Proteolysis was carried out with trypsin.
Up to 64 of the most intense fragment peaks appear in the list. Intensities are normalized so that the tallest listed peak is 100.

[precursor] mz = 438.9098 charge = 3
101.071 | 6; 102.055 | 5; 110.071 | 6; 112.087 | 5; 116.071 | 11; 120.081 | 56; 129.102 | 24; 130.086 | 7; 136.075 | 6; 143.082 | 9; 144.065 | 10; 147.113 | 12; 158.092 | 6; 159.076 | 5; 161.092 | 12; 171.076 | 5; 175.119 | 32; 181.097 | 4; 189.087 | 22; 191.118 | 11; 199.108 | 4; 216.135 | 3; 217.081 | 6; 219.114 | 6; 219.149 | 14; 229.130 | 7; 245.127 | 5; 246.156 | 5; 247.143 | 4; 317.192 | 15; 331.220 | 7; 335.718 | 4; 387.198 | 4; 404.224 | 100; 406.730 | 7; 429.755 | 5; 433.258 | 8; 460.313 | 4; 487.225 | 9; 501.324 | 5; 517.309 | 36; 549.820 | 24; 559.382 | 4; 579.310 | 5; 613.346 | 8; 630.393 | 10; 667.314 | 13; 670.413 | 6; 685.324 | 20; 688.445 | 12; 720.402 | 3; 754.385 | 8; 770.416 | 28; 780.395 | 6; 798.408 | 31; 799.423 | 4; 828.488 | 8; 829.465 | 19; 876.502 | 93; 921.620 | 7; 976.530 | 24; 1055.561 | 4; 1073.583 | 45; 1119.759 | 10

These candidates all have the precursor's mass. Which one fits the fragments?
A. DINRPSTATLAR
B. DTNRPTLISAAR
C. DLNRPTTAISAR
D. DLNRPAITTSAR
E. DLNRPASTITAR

Pick B, DTNRPTLISAAR. Matched b and y ions stand at 2 for A, 12 for B, 4 for C, 2 for D and 3 for E.

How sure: 99%
Fragment ions: 175.119 is y1 +R, 246.156 is y2 +A, 317.192 is y3 +A, 404.224 is y4 +S, 517.309 is y5 +I, 630.393 is y6 +L, 828.488 is y8 +PT, 549.820 is y10^2 +NR, 217.081 is b2 +DT, 487.225 is b4 +NR, 685.324 is b6 +PT, 798.408 is b7 +L, 158.092 is y1-17, 229.130 is y2-17, 387.198 is y4-17, 667.314 is b6-18, 780.395 is b7-18, 189.087 is a2, 770.416 is a7, 112.087 is R-17 immonium